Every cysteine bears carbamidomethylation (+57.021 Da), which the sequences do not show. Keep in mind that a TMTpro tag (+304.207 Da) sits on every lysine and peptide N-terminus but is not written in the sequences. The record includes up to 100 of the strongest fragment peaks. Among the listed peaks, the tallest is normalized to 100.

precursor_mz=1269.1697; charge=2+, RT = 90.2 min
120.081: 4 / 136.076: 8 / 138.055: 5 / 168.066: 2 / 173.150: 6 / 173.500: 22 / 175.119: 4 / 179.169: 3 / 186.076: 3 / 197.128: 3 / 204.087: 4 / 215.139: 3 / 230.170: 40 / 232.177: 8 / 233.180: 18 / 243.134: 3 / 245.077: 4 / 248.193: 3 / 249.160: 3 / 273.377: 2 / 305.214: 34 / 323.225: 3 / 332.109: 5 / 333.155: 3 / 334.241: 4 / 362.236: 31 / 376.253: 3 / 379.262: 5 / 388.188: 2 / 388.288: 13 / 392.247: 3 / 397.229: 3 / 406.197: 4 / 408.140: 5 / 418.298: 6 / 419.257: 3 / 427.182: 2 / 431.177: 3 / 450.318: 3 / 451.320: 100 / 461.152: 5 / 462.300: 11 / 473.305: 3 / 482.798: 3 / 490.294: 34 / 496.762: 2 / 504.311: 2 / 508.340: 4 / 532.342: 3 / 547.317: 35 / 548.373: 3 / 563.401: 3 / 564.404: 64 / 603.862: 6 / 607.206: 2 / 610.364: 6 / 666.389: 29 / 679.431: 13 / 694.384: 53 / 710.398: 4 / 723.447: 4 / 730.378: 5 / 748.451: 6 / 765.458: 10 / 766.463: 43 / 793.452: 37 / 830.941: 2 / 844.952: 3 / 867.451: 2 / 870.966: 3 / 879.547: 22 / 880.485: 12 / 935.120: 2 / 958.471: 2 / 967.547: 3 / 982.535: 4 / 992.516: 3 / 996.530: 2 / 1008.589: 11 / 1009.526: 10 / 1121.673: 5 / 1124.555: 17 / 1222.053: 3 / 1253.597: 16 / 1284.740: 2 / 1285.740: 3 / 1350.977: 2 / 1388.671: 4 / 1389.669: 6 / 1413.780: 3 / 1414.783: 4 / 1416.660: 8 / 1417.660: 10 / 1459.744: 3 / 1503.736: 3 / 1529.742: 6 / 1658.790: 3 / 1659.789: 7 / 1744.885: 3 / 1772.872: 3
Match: GQGFVSEDEYLEISDIK
Reliability: high, 99%
Modifications: only the fixed ones
Calculated mass: 2536.3194 Da
Error: +2.1 ppm
Taxon: Rattus norvegicus
Peak assignments: 451.320 is y1 +K, 564.404 is y2 +I, 679.431 is y3 +D, 766.463 is y4 +S, 879.547 is y5 +I, 1008.589 is y6 +E, 1121.673 is y7 +L, 1284.740 is y8 +Y, 1413.780 is y9 +E, 1744.885 is y12 +SED, 362.236 is b1 +G, 490.294 is b2 +Q, 547.317 is b3 +G, 694.384 is b4 +F, 793.452 is b5 +V, 880.485 is b6 +S, 1009.526 is b7 +E, 1124.555 is b8 +D, 1253.597 is b9 +E, 1416.660 is b10 +Y, 1529.742 is b11 +L, 1658.790 is b12 +E, 748.451 is y4-H2O, 334.241 is a1, 462.300 is a2, 666.389 is a4, 765.458 is a5, 1388.671 is a10, 215.139 is int(LE-CO), 243.134 is int(LE), 245.077 is int(ED), 332.109 is int(SED), 333.155 is int(QGF), 388.188 is int(EYL-H2O), 406.197 is int(EYL), 408.140 is int(DEY), 431.177 is int(VSED), 461.152 is int(SEDE), 120.081 is immonium F, 136.076 is immonium Y, 305.214 is tag ion, 1285.740 is y8 iso1, 1389.669 is a10 iso1, 1414.783 is y9 iso1, 1417.660 is b10 iso1

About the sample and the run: The specimen is from Rattus norvegicus. Sample details: material: whole brain. For digestion, trypsin was used. Spectra were acquired by HCD fragmentation; the instrument was Orbitrap Fusion.